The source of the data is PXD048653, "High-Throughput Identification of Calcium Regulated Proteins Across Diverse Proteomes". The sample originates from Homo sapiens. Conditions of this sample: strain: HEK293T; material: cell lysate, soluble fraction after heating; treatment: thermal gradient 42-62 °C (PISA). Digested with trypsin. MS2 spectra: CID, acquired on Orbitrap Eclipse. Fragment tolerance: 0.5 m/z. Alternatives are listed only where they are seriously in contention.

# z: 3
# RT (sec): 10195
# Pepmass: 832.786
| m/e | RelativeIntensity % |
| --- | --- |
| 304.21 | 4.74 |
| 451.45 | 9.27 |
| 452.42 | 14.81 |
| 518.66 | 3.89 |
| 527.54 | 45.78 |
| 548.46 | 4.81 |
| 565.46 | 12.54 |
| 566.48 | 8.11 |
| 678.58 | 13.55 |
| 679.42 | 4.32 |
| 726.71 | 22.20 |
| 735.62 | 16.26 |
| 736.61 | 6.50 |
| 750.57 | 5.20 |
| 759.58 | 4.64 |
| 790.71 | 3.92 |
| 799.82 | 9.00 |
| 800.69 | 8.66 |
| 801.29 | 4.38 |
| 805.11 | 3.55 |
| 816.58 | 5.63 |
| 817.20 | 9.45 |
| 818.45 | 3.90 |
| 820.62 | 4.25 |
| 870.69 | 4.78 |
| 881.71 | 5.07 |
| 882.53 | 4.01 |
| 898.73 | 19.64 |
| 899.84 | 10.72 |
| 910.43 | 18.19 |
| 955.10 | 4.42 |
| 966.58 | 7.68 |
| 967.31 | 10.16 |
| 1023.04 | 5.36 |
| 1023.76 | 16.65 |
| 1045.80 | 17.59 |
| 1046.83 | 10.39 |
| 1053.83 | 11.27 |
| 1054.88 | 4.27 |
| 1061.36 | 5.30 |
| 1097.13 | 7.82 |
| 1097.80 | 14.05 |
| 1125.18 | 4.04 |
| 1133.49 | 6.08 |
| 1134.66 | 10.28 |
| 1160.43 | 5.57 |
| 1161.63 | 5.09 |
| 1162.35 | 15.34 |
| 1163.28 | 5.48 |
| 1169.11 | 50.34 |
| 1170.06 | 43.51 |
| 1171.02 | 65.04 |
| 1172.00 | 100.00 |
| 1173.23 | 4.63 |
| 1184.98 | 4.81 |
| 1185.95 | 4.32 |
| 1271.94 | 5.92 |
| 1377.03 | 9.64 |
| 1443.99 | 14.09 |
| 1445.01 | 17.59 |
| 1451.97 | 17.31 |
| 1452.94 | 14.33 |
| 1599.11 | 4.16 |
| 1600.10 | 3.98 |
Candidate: [TMTpro]-FLLGYFPWDSTK[TMTpro]EER (99%)
Mods: a TMTpro tag on the N-terminus and a TMTpro tag on K12; Monoisotopic mass: 2495.3346 Da; Share of listed intensity explained: 37%; Precursor neutral mass: 2495.336 Da; Stretches of unproven order: P7-D9, S10-T11, K12-E13, E14-R15
Assigned peaks: 304.21 y2, 1053.83 y6, 527.54 y6++, 1451.97 y9, 726.71 y9++, 1599.11 y10, 910.43 y12++, 452.42 b1, 565.46 b2, 678.58 b3, 735.62 b4, 898.73 b5, 1045.80 b6, 1443.99 b9, 816.58 b11++, 1097.13 b13++, 870.69 a5, 679.42 b3 iso1, 736.61 b4 iso1, 899.84 b5 iso1, 1046.83 b6 iso1, 1054.88 y6 iso1, 1452.94 y9 iso1, 1600.10 y10 iso1